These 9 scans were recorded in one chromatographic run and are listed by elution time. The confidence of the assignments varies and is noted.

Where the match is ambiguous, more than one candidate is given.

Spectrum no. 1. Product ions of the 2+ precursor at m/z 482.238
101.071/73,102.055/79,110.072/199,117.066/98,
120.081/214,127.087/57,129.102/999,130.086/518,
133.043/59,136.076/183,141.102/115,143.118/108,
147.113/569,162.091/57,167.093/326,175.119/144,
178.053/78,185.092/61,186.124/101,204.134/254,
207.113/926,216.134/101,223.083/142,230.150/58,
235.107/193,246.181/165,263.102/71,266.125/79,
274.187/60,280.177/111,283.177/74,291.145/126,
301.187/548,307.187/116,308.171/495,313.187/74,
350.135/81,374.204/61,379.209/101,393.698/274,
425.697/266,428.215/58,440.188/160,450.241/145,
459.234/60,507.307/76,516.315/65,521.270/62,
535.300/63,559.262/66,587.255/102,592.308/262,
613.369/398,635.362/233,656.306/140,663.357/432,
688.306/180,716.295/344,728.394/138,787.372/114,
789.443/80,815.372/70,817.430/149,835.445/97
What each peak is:
147.113  y1
204.134  y2
656.306  y6
425.697  y7^2
308.171  b2
379.209  b3
129.102  y1-18
130.086  y1-17
186.124  y2-18
374.204  y4-64
521.270  y5-64
592.308  y6-64
393.698  y7-64^2
280.177  a2
450.241  parent-64^2
110.072  imm. H
120.081  imm. F
Peptide call: LH(+57.02)AFSM(+15.99)GK (tentative, 45%)

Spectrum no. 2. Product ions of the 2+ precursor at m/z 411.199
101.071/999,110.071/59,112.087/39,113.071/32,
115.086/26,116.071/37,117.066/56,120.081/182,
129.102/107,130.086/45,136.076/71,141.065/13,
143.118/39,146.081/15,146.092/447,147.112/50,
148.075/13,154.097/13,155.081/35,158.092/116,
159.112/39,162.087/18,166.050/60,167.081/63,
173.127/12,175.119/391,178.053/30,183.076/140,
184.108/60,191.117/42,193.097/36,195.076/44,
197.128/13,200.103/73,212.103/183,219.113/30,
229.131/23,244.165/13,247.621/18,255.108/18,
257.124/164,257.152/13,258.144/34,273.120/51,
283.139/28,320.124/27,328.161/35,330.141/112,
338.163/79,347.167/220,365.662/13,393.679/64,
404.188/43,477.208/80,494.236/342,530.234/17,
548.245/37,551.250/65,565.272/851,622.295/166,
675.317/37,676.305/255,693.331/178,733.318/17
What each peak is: -
Peptide call: no confident match

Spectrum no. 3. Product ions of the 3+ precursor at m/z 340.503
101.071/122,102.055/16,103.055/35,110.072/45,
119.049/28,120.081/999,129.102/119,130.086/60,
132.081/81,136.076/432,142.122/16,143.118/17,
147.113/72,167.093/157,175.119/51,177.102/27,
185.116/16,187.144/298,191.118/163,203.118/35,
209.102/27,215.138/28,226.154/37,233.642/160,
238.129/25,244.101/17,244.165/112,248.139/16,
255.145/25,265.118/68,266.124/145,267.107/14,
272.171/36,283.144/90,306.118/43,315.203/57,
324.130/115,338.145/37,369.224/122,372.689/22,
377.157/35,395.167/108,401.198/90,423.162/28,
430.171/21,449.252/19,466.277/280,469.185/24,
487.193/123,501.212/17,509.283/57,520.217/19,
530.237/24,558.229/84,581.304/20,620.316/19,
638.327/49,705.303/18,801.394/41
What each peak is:
147.113  y1
244.165  y2
315.203  y3
509.283  y4
255.145  y4^2
638.327  y5
801.394  y6
401.198  y6^2
705.303  b5
129.102  y1-18
130.086  y1-17
226.154  y2-18
620.316  y5-18
191.118  a2
238.129  int. H(+57.02)A-28
266.124  int. H(+57.02)A
306.118  int. EH(+57.02)-18
324.130  int. EH(+57.02)
377.157  int. EH(+57.02)A-18
395.167  int. EH(+57.02)A
469.185  int. YEH(+57.02)-18
487.193  int. YEH(+57.02)
558.229  int. YEH(+57.02)A
102.055  imm. E
110.072  imm. H
120.081  imm. F
136.076  imm. Y
Peptide call: AFYEH(+57.02)APK (leaning, 75%)

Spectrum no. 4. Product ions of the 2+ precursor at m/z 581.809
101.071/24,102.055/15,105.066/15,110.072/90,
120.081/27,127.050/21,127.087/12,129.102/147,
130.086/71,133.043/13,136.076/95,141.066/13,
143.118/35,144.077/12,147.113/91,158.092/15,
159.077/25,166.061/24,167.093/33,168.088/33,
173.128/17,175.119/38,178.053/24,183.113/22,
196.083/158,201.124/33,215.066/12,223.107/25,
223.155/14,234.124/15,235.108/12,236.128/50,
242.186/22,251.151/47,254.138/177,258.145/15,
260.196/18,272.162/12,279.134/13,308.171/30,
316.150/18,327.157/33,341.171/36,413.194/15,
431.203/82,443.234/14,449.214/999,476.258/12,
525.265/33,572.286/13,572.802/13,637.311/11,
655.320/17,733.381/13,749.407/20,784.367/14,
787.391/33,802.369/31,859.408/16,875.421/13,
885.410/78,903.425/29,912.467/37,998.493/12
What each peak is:
147.113  y1
260.196  y2
749.407  y6
912.467  y7
525.265  y8^2
251.151  b2
802.369  b6
903.425  b7
129.102  y1-18
130.086  y1-17
242.186  y2-18
784.367  b6-18
885.410  b7-18
998.493  b8-18
223.155  a2
875.421  a7
572.802  parent-18^2
110.072  imm. H
136.076  imm. Y
Peptide call: LHYTTE(+57.02)TIK (tentative, 45%)

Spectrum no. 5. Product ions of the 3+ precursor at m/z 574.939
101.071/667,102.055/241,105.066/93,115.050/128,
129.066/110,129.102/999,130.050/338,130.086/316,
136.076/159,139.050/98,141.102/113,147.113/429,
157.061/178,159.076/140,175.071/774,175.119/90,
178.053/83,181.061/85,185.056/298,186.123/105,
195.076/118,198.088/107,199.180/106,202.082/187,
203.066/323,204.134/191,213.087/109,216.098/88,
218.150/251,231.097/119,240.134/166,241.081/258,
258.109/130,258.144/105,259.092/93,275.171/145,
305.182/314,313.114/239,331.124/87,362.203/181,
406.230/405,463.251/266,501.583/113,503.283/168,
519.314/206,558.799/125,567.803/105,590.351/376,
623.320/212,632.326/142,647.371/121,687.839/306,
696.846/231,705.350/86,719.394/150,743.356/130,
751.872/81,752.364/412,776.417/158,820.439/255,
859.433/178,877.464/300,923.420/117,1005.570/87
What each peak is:
147.113  y1
218.150  y2
305.182  y3
406.230  y4
519.314  y5
590.351  y6
776.417  y7
877.464  y8
503.283  y9^2
567.803  y10^2
632.326  y11^2
696.846  y12^2
203.066  b2
331.124  b3
129.102  y1-18
130.086  y1-17
558.799  y10-18^2
623.320  y11-18^2
687.839  y12-18^2
751.872  y13-18^2
752.364  y13-17^2
185.056  b2-18
313.114  b3-18
175.071  a2
159.076  int. SA
198.088  int. SQ-18
216.098  int. SQ
231.097  int. EE-28
240.134  int. EK-18
241.081  int. EE-18
258.109  int. QE
258.144  int. EK
259.092  int. EE
101.071  imm. Q
102.055  imm. E
Peptide call: DSQEEEKTE(+57.02)ALTSAK (tentative, 60%) / DSQEEEK(+57.02)TEALTSAK (doubtful, 5%)
Positional isomers that this scan does not fully resolve.

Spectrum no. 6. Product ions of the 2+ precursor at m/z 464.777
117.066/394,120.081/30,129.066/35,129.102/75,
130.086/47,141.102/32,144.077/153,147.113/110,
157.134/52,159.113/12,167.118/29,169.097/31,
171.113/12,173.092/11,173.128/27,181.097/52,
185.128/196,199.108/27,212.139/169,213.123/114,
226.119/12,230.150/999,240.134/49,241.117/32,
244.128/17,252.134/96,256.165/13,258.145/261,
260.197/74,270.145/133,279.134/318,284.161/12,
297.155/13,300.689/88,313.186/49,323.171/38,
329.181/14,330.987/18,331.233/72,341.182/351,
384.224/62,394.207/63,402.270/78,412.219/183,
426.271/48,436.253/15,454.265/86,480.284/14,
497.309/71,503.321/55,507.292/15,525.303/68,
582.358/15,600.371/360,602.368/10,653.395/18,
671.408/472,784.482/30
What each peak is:
147.113  y1
260.197  y2
331.233  y3
402.270  y4
503.321  y5
600.371  y6
300.689  y6^2
671.408  y7
258.145  b2
329.181  b3
129.102  y1-18
130.086  y1-17
582.358  y6-18
653.395  y7-18
240.134  b2-18
117.066  a1
230.150  a2
141.102  int. AP-28
157.134  int. LA-28
169.097  int. AP
171.113  int. PT-28
173.092  int. TA
181.097  int. PT-18
185.128  int. LA
199.108  int. PT
226.119  int. TAA-18
244.128  int. TAA
252.134  int. APT-18
256.165  int. AAI
270.145  int. APT
341.182  int. APTA
454.265  int. PTAAI
Peptide call: (+57.02)-SLAPTAAIK (leaning, 65%)

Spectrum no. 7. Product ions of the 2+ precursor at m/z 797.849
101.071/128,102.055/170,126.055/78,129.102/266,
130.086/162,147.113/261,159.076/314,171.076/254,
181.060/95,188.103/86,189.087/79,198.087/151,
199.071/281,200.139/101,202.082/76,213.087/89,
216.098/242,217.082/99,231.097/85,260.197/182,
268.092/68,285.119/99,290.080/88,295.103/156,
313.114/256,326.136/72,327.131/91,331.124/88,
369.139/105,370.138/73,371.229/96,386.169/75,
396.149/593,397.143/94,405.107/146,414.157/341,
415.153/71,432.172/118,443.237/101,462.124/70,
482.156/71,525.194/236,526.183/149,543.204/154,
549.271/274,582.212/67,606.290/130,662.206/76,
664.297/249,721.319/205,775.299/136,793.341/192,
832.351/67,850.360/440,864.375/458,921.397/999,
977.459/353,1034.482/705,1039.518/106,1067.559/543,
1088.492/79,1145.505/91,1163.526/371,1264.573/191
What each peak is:
147.113  y1
260.197  y2
549.271  y4
664.297  y5
850.360  y6
921.397  y7
1034.482  y8
1163.526  y9
1264.573  y10
217.082  b2
331.124  b3
432.172  b4
129.102  y1-18
130.086  y1-17
371.229  y3-18
832.351  y6-18
1145.505  y9-18
199.071  b2-18
313.114  b3-18
543.204  b5-18
102.055  a1
189.087  a2
188.103  int. NT-28
198.087  int. NT-18
202.082  int. SN
213.087  int. TE-18
216.098  int. NT
231.097  int. TE
290.080  int. C(+57.02)E
405.107  int. DC(+57.02)E
Peptide call: ESNTELAE(+57.02)DC(+57.02)EIK (tentative, 40%) / ESNTELAED(+57.02)C(+57.02)EIK (doubtful, 30%) / ESNTELAEDC(+57.02)E(+57.02)IK (doubtful, 5%)
Positional isomers that this scan does not fully resolve.

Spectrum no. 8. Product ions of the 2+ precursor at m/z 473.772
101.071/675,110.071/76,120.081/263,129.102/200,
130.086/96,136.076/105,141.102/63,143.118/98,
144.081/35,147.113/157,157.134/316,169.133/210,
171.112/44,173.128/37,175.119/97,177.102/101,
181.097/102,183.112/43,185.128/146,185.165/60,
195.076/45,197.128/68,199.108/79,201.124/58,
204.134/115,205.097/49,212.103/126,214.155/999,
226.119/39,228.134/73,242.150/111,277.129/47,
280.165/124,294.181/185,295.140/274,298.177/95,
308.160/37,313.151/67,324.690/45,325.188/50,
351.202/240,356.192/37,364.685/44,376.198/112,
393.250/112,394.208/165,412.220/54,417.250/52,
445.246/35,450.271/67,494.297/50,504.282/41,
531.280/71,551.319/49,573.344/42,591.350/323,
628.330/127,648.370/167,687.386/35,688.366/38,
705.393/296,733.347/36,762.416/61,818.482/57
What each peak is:
147.113  y1
294.181  y2
393.250  y3
494.297  y4
591.350  y5
705.393  y6
818.482  y7
242.150  b2
356.192  b3
129.102  y1-18
130.086  y1-17
573.344  y5-18
687.386  y6-18
688.366  y6-17
101.071  a1
214.155  a2
171.112  int. PT-28
173.128  int. TV-28
181.097  int. PT-18
183.112  int. TV-18
199.108  int. PT
201.124  int. TV
212.103  int. NP
228.134  int. LN
280.165  int. PTV-18
295.140  int. NPT-18
298.177  int. PTV
313.151  int. NPT
325.188  int. LNP
412.220  int. NPTV
445.246  int. PTVF
120.081  imm. F
Peptide call: (+57.02)-ALNPTVFK (fairly confident, 85%)
Backbone bonds with an ion: 7 of 7

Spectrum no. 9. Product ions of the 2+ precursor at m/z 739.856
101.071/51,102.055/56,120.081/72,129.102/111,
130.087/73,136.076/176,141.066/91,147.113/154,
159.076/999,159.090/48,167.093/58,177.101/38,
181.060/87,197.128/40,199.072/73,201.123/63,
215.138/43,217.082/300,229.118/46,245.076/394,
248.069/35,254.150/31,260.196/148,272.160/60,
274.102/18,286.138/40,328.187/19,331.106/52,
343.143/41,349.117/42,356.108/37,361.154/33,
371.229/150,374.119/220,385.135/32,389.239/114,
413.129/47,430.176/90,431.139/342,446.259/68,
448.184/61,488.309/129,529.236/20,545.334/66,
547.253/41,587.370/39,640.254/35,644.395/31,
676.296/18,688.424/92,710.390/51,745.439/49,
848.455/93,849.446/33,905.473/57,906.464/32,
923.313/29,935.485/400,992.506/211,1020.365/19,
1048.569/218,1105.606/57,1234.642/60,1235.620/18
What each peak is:
147.113  y1
260.196  y2
389.239  y3
488.309  y4
587.370  y5
688.424  y6
848.455  y7
935.485  y8
1048.569  y9
1234.642  y10
245.076  b2
431.139  b3
129.102  y1-18
130.087  y1-17
371.229  y3-18
413.129  b3-18
217.082  a2
201.123  int. LS
229.118  int. VE
248.069  int. SC(+57.02)
328.187  int. VVE
331.106  int. SC(+57.02)T-18
343.143  int. LSC(+57.02)-18
349.117  int. SC(+57.02)T
361.154  int. LSC(+57.02)
448.184  int. SC(+57.02)TV
102.055  imm. E
Peptide call: DEE(+57.02)LSC(+57.02)TVVELK (leaning, 75%)

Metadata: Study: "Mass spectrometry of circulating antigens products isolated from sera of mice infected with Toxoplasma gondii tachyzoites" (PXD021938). The sample: organism: Mus musculus infected with Toxoplasma gondii; material: serum; treatment: infection with T. gondii RH tachyzoites; time: 60 h post-infection; extract: immunoprecipitation with anti-ESA mouse serum, SDS-PAGE. The protein sample was treated with trypsin for digestion. Instrument for these spectra: Q Exactive HF.